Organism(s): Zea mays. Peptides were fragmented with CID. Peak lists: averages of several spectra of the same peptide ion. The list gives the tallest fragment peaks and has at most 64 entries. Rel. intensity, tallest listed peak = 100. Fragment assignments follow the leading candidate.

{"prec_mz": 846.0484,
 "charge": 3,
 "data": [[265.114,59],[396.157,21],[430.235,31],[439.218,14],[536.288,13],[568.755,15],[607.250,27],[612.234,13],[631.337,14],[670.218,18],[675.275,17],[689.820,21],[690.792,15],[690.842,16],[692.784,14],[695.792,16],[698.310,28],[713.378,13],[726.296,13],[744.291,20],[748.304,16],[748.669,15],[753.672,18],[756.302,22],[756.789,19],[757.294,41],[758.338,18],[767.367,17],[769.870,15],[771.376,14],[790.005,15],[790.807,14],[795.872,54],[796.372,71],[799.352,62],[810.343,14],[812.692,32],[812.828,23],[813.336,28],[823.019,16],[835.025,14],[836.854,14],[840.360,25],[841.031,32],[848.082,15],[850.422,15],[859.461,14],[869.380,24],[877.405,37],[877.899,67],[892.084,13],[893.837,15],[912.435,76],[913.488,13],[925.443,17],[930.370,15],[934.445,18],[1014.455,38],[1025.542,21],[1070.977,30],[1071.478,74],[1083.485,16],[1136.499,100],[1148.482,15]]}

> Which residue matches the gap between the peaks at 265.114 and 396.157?
The distance between the peaks is 131.043, which fits the residue mass of methionine (M), 131.040.

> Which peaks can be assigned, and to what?
698.310 [y6], 799.352 [y7], 912.435 [y8], 1025.542 [y9], 767.367 [y13++], 795.872 [y14++], 877.405 [y15++], 1070.977 [y18++], 1136.499 [y19++], 265.114 [b2], 396.157 [b3], 670.218 [b5], 756.302 [b12++], 812.828 [b13++], 869.380 [b14++], 689.820 [y12-H2O++], 925.443 [y16-NH3++], 840.360 [parent-NH3+++], 796.372 [y14++ M+1], 813.336 [b13++ M+1], 877.899 [y15++ M+1], 1071.478 [y18++ M+1]

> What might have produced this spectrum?
TYMNC[Carbamidomethyl]LYGHQNEILTMDAFSK
Estimated probability: 99%